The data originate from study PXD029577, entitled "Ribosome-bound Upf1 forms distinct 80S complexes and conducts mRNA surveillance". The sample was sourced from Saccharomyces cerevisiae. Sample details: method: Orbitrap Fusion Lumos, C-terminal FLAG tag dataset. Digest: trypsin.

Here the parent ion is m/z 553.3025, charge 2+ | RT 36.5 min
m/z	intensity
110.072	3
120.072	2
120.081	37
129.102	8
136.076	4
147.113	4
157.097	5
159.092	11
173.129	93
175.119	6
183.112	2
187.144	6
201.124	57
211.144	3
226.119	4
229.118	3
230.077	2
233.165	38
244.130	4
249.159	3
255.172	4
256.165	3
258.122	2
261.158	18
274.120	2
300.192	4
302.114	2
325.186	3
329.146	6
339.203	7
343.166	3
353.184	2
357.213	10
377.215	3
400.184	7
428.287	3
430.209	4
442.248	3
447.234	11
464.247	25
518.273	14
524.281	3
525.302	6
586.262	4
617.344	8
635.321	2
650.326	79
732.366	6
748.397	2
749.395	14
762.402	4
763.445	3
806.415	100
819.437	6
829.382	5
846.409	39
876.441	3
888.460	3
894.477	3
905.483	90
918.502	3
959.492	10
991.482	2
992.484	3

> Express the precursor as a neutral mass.
It is 1104.590 Da, since (m/z − 1.00728) × 2 gives that value.

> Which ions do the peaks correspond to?
* 175.119 = y1
* 377.215 = y3
* 464.247 = y4
* 650.326 = y5
* 749.395 = y6
* 806.415 = y7
* 905.483 = y8
* 201.124 = b2
* 300.192 = b3
* 357.213 = b4
* 732.366 = y6-NH3
* 888.460 = y8-NH3
* 183.112 = b2-H2O
* 339.203 = b4-H2O
* 173.129 = a2
* 129.102 = internal VG-CO
* 157.097 = internal VG
* 256.165 = internal VGV
* 274.120 = internal WS
* 430.209 = internal GVWS
* 442.248 = internal VGVW
* 159.092 = imm W

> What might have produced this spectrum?
* SIVGVWSTTR (99%)
Probably co-isolated: FLNDVAWNK (2+, m/z 553.79): y1 147.113, b2 261.158, y3 447.234, y4 518.273, y5 617.344, b7 846.409, y8 959.492